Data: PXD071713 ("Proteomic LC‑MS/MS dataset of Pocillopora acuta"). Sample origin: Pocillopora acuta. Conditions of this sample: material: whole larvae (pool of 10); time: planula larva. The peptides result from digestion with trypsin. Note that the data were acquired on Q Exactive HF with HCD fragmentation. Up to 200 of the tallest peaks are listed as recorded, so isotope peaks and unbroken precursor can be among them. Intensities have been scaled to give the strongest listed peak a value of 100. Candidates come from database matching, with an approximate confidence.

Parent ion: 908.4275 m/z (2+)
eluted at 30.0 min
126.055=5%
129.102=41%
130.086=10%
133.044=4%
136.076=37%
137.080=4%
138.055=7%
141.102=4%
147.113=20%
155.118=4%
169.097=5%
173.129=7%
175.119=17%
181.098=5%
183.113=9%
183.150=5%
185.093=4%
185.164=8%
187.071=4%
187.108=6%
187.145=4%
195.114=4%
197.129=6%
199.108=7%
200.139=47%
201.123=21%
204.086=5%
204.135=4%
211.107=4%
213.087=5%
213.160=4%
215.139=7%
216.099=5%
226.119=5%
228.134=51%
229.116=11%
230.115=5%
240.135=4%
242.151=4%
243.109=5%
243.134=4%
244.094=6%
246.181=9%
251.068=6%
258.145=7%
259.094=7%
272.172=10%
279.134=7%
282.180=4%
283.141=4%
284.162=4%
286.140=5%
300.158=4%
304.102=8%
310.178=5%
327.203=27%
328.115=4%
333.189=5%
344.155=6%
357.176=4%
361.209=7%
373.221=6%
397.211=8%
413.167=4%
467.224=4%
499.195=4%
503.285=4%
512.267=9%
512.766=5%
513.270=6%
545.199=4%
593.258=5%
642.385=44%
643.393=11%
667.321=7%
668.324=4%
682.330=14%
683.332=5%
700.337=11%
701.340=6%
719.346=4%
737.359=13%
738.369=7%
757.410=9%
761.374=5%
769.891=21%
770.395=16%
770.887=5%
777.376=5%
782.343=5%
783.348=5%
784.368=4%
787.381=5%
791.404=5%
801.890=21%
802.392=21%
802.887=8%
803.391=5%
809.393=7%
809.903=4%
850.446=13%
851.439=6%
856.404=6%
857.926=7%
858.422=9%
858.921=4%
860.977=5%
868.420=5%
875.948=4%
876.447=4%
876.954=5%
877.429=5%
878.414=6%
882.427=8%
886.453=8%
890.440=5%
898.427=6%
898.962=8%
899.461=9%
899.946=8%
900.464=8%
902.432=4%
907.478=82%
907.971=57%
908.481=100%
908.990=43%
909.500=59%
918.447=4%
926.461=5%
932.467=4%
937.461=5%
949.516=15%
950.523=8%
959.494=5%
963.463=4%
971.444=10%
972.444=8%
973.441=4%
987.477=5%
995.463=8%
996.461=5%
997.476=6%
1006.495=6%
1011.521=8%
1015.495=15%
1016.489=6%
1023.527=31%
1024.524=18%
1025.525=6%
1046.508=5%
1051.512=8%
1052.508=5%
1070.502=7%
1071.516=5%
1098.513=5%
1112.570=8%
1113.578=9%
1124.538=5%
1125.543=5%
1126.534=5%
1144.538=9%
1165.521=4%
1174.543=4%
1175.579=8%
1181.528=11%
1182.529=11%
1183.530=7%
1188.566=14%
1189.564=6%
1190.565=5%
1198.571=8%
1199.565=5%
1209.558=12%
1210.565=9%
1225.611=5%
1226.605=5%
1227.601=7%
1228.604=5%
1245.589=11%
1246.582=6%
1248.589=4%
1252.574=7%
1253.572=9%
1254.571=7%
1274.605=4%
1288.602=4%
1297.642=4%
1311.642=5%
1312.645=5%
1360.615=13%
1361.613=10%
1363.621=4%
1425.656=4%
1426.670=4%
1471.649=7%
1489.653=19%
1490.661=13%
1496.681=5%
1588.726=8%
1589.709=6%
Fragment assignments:
147.113 → y1+
246.181 → y2+
361.209 → y3+
642.385 → y6+
757.410 → y7+
886.453 → y8+
1015.495 → y9+
1144.538 → y10+
1245.589 → y11+
1360.615 → y12+
1489.653 → y13+
1588.726 → y14+
228.134 → b2+
327.203 → b3+
129.102 → y1-H2O+
130.086 → y1-NH3+
997.476 → y9-H2O+
1471.649 → y13-H2O+
211.107 → b2-NH3+
310.178 → b3-NH3+
200.139 → a2+
282.180 → internal-PAL
300.158 → internal-ALD
397.211 → internal-DPAL
413.167 → internal-EDPA
643.393 → y6+ M+1
1246.582 → y11+ M+1
1361.613 → y12+ M+1
1490.661 → y13+ M+1
Candidates, best first:
1. NLVEDTEEEDPALDVK, 0.99
Modifications: none
Bonds covered: 12 of 15
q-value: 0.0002
From protein: Cleavage and polyadenylation specificity factor subunit 2 (PMEA_00028634, A0AAU9W4J9)